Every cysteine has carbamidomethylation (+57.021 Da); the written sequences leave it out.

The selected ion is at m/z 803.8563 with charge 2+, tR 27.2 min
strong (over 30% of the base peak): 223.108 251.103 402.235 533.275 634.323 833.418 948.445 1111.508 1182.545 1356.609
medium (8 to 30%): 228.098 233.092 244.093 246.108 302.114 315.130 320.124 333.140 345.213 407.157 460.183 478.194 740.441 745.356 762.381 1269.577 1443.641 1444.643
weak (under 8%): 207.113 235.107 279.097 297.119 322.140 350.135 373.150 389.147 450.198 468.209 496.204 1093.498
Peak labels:
345.213,y(3)
402.235,y(4)
533.275,y(5)
634.323,y(6)
762.381,y(7)
833.418,y(8)
948.445,y(9)
1111.508,y(10)
1182.545,y(11)
1269.577,y(12)
1356.609,y(13)
1443.641,y(14)
251.103,b(2)
496.204,b(5)
745.356,y(7)-NH3
1093.498,y(10)-H2O
233.092,b(2)-H2O
320.124,b(3)-H2O
407.157,b(4)-H2O
478.194,b(5)-H2O
223.108,a(2)
468.209,a(5)
207.113,int AY-CO
228.098,int SSA-H2O
235.107,int AY
246.108,int SSA
279.097,int YD
315.130,int DAQ
322.140,int SAY
333.140,int SSSA
350.135,int AYD
1444.643,y(14) iso1
Match: YSSSAYDAQTMGPTK
How sure: 99%
Mods: none; Theoretical neutral mass: 1605.6981 Da; Matched intensity: 93%; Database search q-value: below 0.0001; Organism: Chaetomium thermophilum; Order not shown by the fragments: P13-K15

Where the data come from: Organism(s): Thermochaetoides thermophila. Purified complex I reduced with TCEP, alkylated with IAA, digested on S-Trap, C18 desalted; nanoLC on 50 cm C18 column, 45 min gradient, Orbitrap Fusion Lumos data-dependent HCD. Recorded for this sample: material: purified mitochondrial complex I. Digested with trypsin. The spectra come from Orbitrap Fusion Lumos, and fragmentation was by HCD.